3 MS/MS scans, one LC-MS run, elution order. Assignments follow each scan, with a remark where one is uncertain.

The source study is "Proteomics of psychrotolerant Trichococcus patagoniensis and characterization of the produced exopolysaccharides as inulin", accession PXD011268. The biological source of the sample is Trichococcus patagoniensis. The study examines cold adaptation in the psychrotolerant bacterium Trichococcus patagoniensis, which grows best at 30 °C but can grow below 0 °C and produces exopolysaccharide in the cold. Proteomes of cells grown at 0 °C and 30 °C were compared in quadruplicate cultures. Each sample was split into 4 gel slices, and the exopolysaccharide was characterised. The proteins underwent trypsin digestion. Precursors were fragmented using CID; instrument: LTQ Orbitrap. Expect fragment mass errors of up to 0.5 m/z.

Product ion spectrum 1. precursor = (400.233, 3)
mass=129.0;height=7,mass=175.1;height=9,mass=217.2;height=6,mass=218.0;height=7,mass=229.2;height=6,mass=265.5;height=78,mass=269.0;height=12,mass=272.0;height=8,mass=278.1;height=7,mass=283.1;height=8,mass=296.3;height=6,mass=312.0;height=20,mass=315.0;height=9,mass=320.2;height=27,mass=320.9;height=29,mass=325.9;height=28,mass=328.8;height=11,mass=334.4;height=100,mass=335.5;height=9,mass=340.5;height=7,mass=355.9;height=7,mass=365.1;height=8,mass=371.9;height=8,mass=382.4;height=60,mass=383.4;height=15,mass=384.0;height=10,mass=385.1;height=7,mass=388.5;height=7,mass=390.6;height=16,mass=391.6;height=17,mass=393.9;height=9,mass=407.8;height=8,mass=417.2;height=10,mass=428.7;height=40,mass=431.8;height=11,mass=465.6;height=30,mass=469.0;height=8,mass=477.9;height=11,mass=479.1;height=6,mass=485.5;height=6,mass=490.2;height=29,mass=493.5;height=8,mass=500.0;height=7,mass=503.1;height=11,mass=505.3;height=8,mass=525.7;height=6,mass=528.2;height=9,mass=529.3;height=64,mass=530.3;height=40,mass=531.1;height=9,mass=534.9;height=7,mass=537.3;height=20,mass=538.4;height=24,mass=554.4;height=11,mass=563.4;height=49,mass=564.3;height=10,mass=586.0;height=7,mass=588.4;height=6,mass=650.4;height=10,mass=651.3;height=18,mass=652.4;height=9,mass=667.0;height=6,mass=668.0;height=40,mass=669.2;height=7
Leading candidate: no reliable match
Precursor neutral mass: 1197.677 Da

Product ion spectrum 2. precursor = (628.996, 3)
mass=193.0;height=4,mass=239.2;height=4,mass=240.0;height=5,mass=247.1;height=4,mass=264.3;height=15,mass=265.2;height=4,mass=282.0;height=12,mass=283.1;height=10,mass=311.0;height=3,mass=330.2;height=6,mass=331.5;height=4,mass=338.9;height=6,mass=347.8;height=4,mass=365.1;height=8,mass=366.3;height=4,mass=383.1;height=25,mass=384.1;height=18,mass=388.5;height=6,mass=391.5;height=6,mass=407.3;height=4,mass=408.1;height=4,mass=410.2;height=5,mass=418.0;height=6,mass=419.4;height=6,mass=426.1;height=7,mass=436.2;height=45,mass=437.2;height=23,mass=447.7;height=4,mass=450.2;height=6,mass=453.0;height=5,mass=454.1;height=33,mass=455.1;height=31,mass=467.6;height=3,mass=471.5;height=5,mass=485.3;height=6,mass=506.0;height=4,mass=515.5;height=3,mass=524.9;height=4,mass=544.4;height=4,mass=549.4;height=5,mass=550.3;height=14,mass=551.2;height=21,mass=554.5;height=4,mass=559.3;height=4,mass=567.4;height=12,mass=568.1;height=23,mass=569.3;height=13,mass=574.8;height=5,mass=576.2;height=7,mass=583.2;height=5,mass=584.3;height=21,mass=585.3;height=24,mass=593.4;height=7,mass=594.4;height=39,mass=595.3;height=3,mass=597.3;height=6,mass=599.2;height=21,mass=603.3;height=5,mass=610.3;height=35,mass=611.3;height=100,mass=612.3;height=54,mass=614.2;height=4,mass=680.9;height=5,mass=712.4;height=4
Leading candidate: unidentified
Precursor neutral mass: 1883.966 Da

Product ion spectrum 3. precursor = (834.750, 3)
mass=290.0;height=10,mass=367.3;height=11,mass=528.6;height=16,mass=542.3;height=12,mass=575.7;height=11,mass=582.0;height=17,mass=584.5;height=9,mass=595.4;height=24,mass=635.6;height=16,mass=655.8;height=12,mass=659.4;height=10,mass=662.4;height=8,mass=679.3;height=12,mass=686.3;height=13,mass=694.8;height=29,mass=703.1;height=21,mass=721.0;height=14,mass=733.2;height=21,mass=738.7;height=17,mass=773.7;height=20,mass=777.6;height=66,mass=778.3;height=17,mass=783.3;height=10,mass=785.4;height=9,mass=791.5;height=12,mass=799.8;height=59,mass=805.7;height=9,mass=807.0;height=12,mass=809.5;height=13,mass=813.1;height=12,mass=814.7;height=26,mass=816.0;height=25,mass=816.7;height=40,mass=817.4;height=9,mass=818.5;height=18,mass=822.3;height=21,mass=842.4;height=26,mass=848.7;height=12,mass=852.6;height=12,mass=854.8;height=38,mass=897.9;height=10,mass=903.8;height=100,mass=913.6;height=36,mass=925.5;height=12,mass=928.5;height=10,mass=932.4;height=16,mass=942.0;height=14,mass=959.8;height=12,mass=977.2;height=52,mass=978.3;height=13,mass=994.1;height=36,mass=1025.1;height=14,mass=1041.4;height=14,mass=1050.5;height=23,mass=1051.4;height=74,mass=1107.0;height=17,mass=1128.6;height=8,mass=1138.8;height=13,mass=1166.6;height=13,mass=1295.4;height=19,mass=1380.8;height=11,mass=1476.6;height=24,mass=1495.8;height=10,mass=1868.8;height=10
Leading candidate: unidentified
Precursor neutral mass: 2501.228 Da